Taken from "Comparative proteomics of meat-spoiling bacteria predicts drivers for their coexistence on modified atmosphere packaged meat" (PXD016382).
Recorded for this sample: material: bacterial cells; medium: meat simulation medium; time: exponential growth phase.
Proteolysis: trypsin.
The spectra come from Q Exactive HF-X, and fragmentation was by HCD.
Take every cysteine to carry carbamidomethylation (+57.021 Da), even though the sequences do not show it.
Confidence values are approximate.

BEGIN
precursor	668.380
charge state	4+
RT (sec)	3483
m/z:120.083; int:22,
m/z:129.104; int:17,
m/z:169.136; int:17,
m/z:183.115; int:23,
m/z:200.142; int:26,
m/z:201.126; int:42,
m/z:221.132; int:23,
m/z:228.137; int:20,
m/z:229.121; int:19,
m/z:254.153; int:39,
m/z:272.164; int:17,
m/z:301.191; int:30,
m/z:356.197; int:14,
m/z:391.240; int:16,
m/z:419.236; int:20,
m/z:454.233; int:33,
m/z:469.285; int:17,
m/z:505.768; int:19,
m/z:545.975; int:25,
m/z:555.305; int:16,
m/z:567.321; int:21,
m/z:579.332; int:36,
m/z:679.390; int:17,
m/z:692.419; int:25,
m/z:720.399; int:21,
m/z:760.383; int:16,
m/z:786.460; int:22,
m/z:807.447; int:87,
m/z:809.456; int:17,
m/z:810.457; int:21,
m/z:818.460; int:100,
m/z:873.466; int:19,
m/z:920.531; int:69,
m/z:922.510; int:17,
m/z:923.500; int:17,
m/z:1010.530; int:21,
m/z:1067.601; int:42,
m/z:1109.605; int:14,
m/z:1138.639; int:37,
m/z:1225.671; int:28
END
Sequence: IGNALPLENIPVGTVIHNIEM[+15.9949]KPGK, 90%
Bonds covered: 7 of 24
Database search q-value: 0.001
Protein: Large ribosomal subunit protein uL2 (rplB, A0A2R7ZTP0)
Location: 126-150
Measured neutral mass: 2669.491 Da
Order taken from the database: I1-A4, P6-N9, P11-V12, G13-N18, I19-K22, P23-K25
Annotated peaks:
| m/z | ion |
|---|---|
| 301.19 | y3 |
| 818.46 | y7 |
| 720.40 | y13++ |
| 545.98 | y15+++ |
| 356.20 | b4 |
| 469.29 | b5 |
| 922.51 | b9 |
| 129.10 | y1-H2O |
| 809.46 | y15-H2O++ |
| 923.50 | y17-NH3++ |
| 1225.67 | b23-NH3++ |
| 254.15 | int(PVG) |
| 454.23 | int(PLEN) |
| 567.32 | int(PLENI) |